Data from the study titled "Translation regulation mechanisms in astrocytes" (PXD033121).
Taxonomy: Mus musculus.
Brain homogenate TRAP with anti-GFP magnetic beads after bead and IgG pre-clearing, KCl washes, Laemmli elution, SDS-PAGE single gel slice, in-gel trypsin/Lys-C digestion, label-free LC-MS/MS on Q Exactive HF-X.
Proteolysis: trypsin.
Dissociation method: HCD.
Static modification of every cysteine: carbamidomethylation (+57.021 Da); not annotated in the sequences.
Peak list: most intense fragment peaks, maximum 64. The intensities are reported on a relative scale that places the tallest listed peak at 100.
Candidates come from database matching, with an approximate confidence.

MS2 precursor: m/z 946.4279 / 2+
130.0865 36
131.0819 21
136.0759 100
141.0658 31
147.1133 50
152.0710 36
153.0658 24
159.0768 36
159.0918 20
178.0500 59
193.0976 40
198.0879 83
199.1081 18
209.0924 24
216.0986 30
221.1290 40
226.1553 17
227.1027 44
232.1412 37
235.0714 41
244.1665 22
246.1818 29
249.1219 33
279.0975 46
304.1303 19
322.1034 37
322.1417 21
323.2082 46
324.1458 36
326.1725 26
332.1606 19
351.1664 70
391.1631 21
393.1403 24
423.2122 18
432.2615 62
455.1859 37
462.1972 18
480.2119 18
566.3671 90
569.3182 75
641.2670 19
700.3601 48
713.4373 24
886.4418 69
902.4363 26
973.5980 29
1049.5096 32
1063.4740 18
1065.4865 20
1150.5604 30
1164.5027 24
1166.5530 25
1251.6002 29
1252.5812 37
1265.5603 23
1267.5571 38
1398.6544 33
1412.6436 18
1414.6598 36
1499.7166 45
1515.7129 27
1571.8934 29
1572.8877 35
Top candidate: ASGYTFTDYWMHWVK (99%)
PTMs: none
Calculated monoisotopic mass: 1890.8399 Da
Mass error: +0.7 ppm
Matched intensity: 39%
Cleavages seen: 10 of 14
Source protein: Anti-CD30 moab Ki-4 scFv (A2IXM7)
Observed mass: 1890.841 Da
Residues whose order the peaks leave open: A1-S2, Y4-T5, F6-D8
Assigned peaks:
* 136.0759 = immonium Y
* 198.0879 = b3-H2O
* 569.3182 = y4
* 886.4418 = y6
* 432.2615 = y3
* 147.1133 = y1
* 700.3601 = y5
* 455.1859 = internal-WMH
* 130.0865 = y1-NH3
* 159.0768 = b2
* 1049.5096 = y7
* 141.0658 = b2-H2O
* 216.0986 = b3
* 246.1818 = y2
* 322.1417 = internal-GYT
* 131.0819 = a2
* 159.0918 = immonium W
* 641.2670 = internal-WMHW
* 304.1303 = internal-GYT-H2O
* 1412.6436 = y10
* 480.2119 = b5
* 423.2122 = internal-HWV
* 462.1972 = b5-H2O